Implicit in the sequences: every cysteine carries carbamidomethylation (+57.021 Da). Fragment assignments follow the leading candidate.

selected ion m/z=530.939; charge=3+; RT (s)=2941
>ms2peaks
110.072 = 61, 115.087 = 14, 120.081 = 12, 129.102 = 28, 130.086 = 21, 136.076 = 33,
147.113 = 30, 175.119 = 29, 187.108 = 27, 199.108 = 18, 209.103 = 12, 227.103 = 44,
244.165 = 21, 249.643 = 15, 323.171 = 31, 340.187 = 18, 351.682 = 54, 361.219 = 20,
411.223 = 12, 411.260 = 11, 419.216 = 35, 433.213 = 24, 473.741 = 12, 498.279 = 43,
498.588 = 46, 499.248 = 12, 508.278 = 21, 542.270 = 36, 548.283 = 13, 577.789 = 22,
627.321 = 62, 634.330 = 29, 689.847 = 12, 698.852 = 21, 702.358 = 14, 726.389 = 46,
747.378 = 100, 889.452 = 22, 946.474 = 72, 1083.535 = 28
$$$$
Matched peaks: 175.119 (y1), 361.219 (y3), 498.279 (y4), 249.643 (y4(2+)), 627.321 (y5), 726.389 (y6), 889.452 (y7), 946.474 (y8), 473.741 (y8(2+)), 1083.535 (y9), 542.270 (y9(2+)), 577.789 (y10(2+)), 634.330 (y11(2+)), 698.852 (y12(2+)), 747.378 (y13(2+)), 498.588 (y13(3+)), 508.278 (b5), 323.171 (b6(2+)), 702.358 (b7), 351.682 (b7(2+)), 433.213 (b8(2+)), 689.847 (y12-18(2+)), 187.108 (internal SV), 199.108 (internal PE-28), 209.103 (internal AH), 227.103 (internal PE), 340.187 (internal PEI), 411.223 (internal PEIA), 548.283 (internal PEIAH), 110.072 (imm. H), 136.076 (imm. Y)
Likeliest peptide: PPEIAHGYVEHSVR
Assignment confidence: 0.99
Next best: none
Formula: C71H107N21O21 | Calculated monoisotopic mass: 1589.7950 Da | Cleavages seen: 12 of 13 | Taxon: Homo sapiens

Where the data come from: The sample derives from Homo sapiens. The digestion used trypsin. Fragmentation mode: HCD.